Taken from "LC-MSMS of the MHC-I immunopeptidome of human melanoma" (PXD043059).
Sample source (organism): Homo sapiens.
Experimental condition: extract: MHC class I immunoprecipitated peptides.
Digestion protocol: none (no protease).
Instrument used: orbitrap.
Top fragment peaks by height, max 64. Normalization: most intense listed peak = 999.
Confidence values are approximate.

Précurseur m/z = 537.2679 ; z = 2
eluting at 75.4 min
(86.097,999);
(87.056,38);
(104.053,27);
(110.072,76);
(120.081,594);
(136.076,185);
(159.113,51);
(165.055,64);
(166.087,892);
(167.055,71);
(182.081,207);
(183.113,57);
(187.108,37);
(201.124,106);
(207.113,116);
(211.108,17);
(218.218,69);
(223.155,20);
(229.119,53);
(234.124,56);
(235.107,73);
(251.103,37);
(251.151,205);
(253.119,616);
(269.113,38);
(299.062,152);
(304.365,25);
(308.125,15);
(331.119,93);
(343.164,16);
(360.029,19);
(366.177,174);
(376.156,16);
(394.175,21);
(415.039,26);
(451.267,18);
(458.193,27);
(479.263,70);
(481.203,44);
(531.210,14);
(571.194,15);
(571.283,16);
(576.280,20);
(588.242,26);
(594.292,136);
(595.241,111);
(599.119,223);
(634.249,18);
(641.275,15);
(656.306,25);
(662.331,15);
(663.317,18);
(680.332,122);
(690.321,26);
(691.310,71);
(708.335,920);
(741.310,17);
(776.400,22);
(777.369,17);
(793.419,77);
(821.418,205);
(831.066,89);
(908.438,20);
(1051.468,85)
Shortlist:
#1 IHDLDNISF	near certain, 99%
Mods: none; Formula: C48H72N12O16; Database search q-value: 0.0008; Species: Homo sapiens; Order taken from the database: I1-H2
Matched peaks: immonium L/I = 86.097, immonium N = 87.056, immonium H = 110.072, immonium F = 120.081, y1 = 166.087, internal IS-H2O = 183.113, internal IS = 201.124, a2 = 223.155, internal DL = 229.119, y2-H2O = 235.107, b2 = 251.151, y2 = 253.119, internal LDN = 343.164, b3 = 366.177, a4 = 451.267, b4 = 479.263, internal HDLD = 481.203, b5-H2O = 576.280, b5 = 594.292, a6 = 680.332, b6-H2O = 690.321, b6-NH3 = 691.310, b6 = 708.335, a7 = 793.419, b7 = 821.418, b8 = 908.438